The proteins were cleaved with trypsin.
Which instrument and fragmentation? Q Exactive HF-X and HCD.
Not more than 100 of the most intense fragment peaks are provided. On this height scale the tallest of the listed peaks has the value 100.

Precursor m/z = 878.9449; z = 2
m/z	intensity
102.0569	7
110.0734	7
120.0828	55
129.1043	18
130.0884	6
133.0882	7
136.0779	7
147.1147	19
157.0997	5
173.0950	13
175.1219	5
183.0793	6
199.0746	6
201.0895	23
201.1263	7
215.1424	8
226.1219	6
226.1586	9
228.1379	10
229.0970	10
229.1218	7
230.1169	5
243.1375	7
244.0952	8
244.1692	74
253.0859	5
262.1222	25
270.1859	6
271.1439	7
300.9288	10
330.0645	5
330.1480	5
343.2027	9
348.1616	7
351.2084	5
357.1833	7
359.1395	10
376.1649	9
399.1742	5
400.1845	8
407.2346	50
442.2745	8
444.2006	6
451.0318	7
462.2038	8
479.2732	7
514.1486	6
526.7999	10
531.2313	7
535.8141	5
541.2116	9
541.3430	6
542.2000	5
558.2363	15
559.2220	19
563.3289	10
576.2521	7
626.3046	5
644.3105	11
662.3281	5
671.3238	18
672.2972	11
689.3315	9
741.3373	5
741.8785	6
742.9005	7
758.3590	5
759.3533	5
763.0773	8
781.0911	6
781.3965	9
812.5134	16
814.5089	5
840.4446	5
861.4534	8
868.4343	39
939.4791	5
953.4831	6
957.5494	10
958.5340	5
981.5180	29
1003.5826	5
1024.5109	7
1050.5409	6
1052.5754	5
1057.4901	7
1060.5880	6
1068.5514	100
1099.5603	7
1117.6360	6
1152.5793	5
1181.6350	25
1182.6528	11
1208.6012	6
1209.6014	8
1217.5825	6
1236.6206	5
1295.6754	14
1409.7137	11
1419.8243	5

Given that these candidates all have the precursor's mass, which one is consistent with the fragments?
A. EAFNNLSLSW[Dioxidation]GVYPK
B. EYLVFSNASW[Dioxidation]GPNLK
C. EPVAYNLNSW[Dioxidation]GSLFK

Candidate A, EAFNNLSLSW[Dioxidation]GVYPK. Matched b and y ions by option: 16 for A, 1 for B and 1 for C.

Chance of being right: 0.90
Fragment matches:
y1 +K 147.1147
y2 +P 244.1692
y3 +Y 407.2346
y5 +GV 563.3289
y6 +W[Dioxidation] 781.3965
y7 +S 868.4343
y8 +L 981.5180
y9 +S 1068.5514
y10 +L 1181.6350
y11 +N 1295.6754
y12 +N 1409.7137
b2 +EA 201.0895
b3 +F 348.1616
b4 +N 462.2038
b5 +N 576.2521
b6 +L 689.3315
y1-H2O 129.1043
y1-NH3 130.0884
y2-H2O 226.1586
y9-H2O 1050.5409
b2-H2O 183.0793
b3-H2O 330.1480
b4-H2O 444.2006
b5-H2O 558.2363
b5-NH3 559.2220
b6-H2O 671.3238
b7-H2O 758.3590
a1 102.0569
a2 173.0950
int(GV) 157.0997
int(LS) 201.1263
int(NL) 228.1379
int(NN) 229.0970
int(FN) 262.1222
int(FNN) 376.1649
Imm-F 120.0828
Imm-Y 136.0779